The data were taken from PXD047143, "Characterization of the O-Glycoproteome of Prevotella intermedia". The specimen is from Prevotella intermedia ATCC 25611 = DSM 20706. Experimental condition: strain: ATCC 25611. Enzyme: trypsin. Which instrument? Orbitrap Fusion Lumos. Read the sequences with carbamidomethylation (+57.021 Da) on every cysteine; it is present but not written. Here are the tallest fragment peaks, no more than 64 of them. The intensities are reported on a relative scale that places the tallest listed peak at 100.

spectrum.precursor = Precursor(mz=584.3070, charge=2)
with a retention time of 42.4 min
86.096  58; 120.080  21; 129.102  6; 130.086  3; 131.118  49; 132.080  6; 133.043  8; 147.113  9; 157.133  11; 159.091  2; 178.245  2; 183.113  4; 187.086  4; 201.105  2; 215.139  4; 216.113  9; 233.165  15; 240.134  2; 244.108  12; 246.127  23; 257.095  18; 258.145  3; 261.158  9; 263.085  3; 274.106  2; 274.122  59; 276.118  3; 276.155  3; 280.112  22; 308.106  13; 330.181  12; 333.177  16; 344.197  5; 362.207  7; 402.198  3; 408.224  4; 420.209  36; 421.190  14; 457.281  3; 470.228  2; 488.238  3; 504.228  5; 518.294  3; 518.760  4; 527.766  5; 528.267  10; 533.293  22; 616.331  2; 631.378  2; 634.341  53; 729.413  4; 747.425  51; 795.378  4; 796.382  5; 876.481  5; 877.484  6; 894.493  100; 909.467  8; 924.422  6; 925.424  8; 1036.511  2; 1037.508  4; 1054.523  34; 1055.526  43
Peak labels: y1 +K 147.113, y2 +E 276.155, y3 +G 333.177, y4 +S 420.209, y5 +L 533.293, y6 +T 634.341, y7 +L 747.425, y8 +F 894.493, y9 +C 1054.523, y9^2 527.766, b2 +IC 274.122, b3 +F 421.190, y1-18 129.102, y1-17 130.086, y2-18 258.145, y4-18 402.198, y6-18 616.331, y7-18 729.413, y8-18 876.481, y9-18 1036.511, y9-18^2 518.760, a2 246.127, int LT 215.139, int SGE 274.106, int CF-28 280.112, int CF 308.106, int FLT-18 344.197, int FLT 362.207, immonium L/I 86.096, immonium F 120.080, immonium C(cam) 133.043, y8-18 iso1 877.484, y9 iso1 1055.526
Leading candidate: ICFLTLSGEK - 0.99
Mods: only the fixed ones
Formula: C52H86N12O16S
Calculated mass: 1166.6005 Da
Intensity explained: 74%
Bond coverage: 9 of 9
Observed mass: 1166.599 Da
Order not shown by the fragments: none
Likely co-fragmented peptide: GWESNWFGGK, 2+, precursor 584.26. Ions: b2 244.108, y3 261.158, y4 408.224, y7 795.378, y8 924.422